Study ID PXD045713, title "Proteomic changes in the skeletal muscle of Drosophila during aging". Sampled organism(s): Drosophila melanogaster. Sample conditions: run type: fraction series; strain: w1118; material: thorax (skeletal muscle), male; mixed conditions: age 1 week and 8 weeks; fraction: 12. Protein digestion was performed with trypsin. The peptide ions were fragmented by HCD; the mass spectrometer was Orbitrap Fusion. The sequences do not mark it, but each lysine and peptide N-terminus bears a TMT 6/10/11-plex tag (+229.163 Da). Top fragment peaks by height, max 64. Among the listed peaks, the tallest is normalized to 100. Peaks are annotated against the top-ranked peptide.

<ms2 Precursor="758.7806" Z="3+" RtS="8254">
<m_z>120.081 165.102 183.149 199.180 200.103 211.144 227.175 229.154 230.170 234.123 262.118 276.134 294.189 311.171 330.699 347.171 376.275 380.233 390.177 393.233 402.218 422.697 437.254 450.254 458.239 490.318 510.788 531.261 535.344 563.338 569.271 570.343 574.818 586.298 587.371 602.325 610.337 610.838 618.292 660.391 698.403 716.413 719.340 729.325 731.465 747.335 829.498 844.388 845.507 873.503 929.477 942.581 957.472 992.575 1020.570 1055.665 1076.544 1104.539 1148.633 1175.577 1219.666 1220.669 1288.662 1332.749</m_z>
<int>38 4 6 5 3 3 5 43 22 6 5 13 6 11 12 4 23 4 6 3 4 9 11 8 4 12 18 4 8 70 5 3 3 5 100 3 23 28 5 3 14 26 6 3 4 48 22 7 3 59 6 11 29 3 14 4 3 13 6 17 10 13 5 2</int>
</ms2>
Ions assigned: Imm-F 120.081 | int. LP-CO 183.149 | int. IL-CO 199.180 | int. QA 200.103 | int. LP 211.144 | int. IL 227.175 | tag ion 230.170 | int. NF-CO 234.123 | int. NF 262.118 | int. FQ 276.134 | y(3)^2+ 294.189 | int. PVN 311.171 | int. FQA 347.171 | y(1) 376.275 | int. NFQ 390.177 | b(1) 393.233 | b(2) 450.254 | int. PVNF 458.239 | y(2) 490.318 | a(3) 535.344 | b(3) 563.338 | y(3)-NH3 570.343 | int. PVNFQ 586.298 | y(3) 587.371 | b(4) 660.391 | y(4)-H2O 698.403 | y(4) 716.413 | y(5) 829.498 | a(6) 845.507 | b(6) 873.503 | y(6) 942.581 | a(7) 992.575 | b(7) 1020.570 | y(7) 1055.665 | b(8) 1148.633 | b(9) 1219.666 | b(9) isotope 1220.669 | b(10) 1332.749
Interpretation: YGLPVNFQAILIEPNK
Confidence: almost certain, 99%
Chemical formula: C102[13C]8H174N22[15N]2O27 | Calculated monoisotopic mass: 2273.3189 Da | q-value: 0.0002 | Measured neutral mass: 2273.320 Da